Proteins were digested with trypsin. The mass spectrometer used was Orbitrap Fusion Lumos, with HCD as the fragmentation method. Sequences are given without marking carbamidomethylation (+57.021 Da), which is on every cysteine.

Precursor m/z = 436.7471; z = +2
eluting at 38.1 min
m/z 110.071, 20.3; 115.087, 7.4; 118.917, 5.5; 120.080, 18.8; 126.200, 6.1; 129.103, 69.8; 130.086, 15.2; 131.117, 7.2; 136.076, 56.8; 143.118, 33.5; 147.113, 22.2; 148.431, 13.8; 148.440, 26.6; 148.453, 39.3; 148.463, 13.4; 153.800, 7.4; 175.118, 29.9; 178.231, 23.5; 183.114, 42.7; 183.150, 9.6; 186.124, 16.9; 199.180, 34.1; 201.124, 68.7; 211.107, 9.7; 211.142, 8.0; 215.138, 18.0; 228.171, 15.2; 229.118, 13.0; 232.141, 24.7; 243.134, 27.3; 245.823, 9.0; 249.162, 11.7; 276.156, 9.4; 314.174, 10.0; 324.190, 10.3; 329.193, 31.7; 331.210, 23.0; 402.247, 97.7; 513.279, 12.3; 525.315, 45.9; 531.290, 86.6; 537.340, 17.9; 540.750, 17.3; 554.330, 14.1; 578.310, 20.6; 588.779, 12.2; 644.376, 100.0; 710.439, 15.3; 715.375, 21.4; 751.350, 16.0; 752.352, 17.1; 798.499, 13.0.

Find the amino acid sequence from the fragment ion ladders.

Given a precursor m/z of 436.7471 and a charge of 2+, the neutral mass equals 871.480 Da.

Stepping through the y ions from the C-terminus, beginning from water plus a proton (19.018):
y1 175.118: +156.100 = R
y2 232.141: +57.023 = G
y3 331.210: +99.069 = V
y4 402.247: +71.037 = A
y5 531.290: +129.043 = E
y6 644.376: +113.086 = L/I
What remains between the final y ion and the whole peptide (MH+)? 228.11 = a gap that may be D + L/I, or E + V, or M + P (this step gives no order)

Combined: <gap 228.11>LEAVGR. These steps give only the mass of each gap. Read L as L or I.

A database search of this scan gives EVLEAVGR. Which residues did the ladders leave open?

- EV: calculated 228.111, observed 228.11
Whole peptide: calculated 871.476 Da, measured 871.480.

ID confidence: 0.99
Peaks accounted for:
175.118  y1
201.124  a2
211.107  b2-H2O
229.118  b2
232.141  y2
314.174  y6-NH3 2+
324.190  b3-H2O
331.210  y3
402.247  y4
513.279  y5-H2O
531.290  y5
644.376  y6